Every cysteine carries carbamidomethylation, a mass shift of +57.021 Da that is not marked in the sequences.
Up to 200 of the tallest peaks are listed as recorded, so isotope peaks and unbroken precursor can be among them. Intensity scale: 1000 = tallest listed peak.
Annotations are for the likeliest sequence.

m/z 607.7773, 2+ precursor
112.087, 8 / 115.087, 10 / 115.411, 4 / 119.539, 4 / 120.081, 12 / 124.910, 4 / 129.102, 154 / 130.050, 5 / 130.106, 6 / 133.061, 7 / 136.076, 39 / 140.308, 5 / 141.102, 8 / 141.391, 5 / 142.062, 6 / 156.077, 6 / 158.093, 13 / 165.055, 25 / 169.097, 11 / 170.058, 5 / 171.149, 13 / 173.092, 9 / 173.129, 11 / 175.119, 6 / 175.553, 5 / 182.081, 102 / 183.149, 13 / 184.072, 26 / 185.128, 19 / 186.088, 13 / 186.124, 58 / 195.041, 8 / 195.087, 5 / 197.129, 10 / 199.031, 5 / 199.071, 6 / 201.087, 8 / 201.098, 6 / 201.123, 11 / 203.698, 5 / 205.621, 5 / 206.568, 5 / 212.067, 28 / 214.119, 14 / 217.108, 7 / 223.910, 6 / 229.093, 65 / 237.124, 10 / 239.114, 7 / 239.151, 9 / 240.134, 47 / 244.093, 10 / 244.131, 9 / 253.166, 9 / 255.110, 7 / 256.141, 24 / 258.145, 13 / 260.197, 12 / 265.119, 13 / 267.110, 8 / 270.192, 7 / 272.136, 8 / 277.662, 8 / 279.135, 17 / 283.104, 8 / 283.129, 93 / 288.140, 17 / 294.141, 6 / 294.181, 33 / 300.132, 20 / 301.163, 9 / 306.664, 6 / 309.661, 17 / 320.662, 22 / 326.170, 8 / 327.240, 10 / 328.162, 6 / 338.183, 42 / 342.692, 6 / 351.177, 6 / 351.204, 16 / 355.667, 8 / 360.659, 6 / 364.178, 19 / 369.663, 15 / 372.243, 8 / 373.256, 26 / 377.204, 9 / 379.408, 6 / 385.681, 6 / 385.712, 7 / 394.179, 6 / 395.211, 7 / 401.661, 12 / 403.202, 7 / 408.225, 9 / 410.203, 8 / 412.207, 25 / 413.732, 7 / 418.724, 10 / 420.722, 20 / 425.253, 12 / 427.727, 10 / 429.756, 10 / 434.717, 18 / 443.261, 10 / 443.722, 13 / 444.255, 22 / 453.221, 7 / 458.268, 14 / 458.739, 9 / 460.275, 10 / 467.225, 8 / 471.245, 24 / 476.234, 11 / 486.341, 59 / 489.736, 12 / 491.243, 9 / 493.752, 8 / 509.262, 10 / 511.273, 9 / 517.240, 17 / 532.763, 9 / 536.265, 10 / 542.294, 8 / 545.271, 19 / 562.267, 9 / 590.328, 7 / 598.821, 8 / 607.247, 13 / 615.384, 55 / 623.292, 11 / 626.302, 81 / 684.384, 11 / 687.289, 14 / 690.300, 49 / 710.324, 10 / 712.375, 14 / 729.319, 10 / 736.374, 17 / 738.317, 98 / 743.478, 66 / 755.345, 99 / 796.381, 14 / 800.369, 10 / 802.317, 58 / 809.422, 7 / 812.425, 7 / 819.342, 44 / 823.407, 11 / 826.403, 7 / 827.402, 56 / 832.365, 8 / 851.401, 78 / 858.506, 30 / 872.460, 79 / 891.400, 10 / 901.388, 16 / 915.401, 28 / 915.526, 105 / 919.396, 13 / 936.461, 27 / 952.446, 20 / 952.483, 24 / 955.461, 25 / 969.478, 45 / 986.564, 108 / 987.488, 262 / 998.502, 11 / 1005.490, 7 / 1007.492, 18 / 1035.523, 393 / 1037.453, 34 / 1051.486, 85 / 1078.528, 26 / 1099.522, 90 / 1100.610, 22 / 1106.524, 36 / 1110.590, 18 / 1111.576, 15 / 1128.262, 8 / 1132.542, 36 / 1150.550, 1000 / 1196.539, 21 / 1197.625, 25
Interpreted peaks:
182.081 y1 +Y
283.129 y2 +T
796.381 y6
952.483 y7 +R
1099.522 y8 +M[+15.9949]
288.140 b4++
690.300 b5 +D
819.342 b6 +E
517.240 b8++ +IT
265.119 y2-H2O
1035.523 y8-CH4SO
199.071 b2-CH4SO
511.273 b4-CH4SO
279.135 b4-H2O++
626.302 b5-CH4SO
755.345 b6-CH4SO
802.317 b6-NH3
401.661 b6-NH3++
915.401 b7-NH3
969.478 b8-CH4SO
112.087 R-NH3 immonium
136.076 Y immonium
Potential peptides: {"DM[+15.9949]RRDEITY": "90%"}
Theoretical neutral mass: 1213.5397 Da
Intensity explained: 23%
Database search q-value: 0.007
Protein's organism: Caenorhabditis elegans
Measured neutral mass: 1213.540 Da
Order not fixed by the main ion series: none

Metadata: The analysed material came from Caenorhabditis elegans. Experimental condition: strain: syp-4::ha(ie29); gfp::cosa-1(meIs8); genotype: HA-tagged SYP-4, GFP-tagged COSA-1; material: meiotic nuclei from germline; time: young adult (48 hours after L1); medium: peptone-enriched nematode growth medium with E. coli OP50; treatment: bait: anti-HA antibody (SYP-4::HA); extract: anti-HA immunoprecipitation, in-gel digestion. Cleavage enzyme: chymotrypsin.